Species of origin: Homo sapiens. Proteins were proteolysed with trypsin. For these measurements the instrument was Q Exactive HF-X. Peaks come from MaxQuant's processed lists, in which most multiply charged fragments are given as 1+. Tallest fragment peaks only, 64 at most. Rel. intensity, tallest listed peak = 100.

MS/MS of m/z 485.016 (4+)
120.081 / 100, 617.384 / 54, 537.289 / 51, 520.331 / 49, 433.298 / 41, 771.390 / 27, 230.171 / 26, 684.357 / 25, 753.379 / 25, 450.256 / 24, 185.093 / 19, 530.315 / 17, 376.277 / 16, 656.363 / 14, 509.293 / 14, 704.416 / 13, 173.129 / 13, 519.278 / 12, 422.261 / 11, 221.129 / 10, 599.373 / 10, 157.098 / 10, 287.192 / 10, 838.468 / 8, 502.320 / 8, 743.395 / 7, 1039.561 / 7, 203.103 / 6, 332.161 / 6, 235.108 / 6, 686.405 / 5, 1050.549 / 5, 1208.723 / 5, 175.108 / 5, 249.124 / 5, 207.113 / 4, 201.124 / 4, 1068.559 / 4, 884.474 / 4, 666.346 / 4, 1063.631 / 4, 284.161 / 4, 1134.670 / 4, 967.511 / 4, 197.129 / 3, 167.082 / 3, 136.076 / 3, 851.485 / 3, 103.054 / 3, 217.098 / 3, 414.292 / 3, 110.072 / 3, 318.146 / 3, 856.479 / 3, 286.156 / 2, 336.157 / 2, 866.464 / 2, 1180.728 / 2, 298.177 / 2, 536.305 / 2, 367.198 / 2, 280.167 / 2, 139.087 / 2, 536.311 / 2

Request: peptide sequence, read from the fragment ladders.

Taking the precursor at m/z 485.016 with its charge of 4+, we get a neutral mass of 1936.035 Da.

y ladder (C-terminus first), start = water + proton (19.018):
y1 376.277: +357.259 = K(+229.16)
y2 433.298: +57.021 = G
y3 520.331: +87.033 = S
y4 617.384: +97.053 = P
y5 704.416: +87.032 = S
y6 851.485: +147.069 = F
How far from the last y ion to MH+? 1085.56 = a stretch that the mass alone does not identify

b ladder, read from the N-terminal end, beginning with a proton (1.007):
b1 287.192: +286.185 = G with the terminal +229.16
b2 450.256: +163.064 = Y
b3 537.289: +87.033 = S
b4 684.357: +147.068 = F
b5 771.390: +87.033 = S
b6 884.474: +113.084 = L/I

Given the precursor mass, the b ion at 884.474 and the y ion at 851.485 break bonds that are 202.09 apart: perhaps A + M, or T + T (order unknown)

That gives (+229.16)-GYSFSL<202.09>FSPSGK(+229.16); these steps do not settle the rest. Leu and Ile weigh the same, so both are written L.

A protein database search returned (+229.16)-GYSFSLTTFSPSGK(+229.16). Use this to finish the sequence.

Gap 202.09 -> TT (202.095)
Calculated mass 1936.035 Da; observed 1936.035 Da.

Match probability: 99%
Peak annotations: F immonium at 120.081, Y immonium at 136.076, SP-CO internal at 157.098, SP-H2O internal at 167.082, SL-CO internal at 173.129, TT-CO internal at 175.108, SP internal at 185.093, SL internal at 201.124, TT internal at 203.103, SF-CO internal at 207.113, SF-H2O internal at 217.098, TF-CO internal at 221.129, tag ion at 230.171, SF internal at 235.108, TF internal at 249.124, b1 at 287.192, TFS-H2O internal at 318.146, FSP internal at 332.161, TFS internal at 336.157, y1 at 376.277, a2 at 422.261, y2 at 433.298, b2 at 450.256, y3-H2O at 502.320, a3 at 509.293, b3-H2O at 519.278, y3 at 520.331, b3 at 537.289, y4-H2O at 599.373, y4 at 617.384, a4 at 656.363, b4-H2O at 666.346, b4 at 684.357, y5-H2O at 686.405, y5 at 704.416, a5 at 743.395, b5-H2O at 753.379, b5 at 771.390, y6 at 851.485, a6 at 856.479, b6-H2O at 866.464, b6 at 884.474, b7-H2O at 967.511, b8-H2O at 1068.559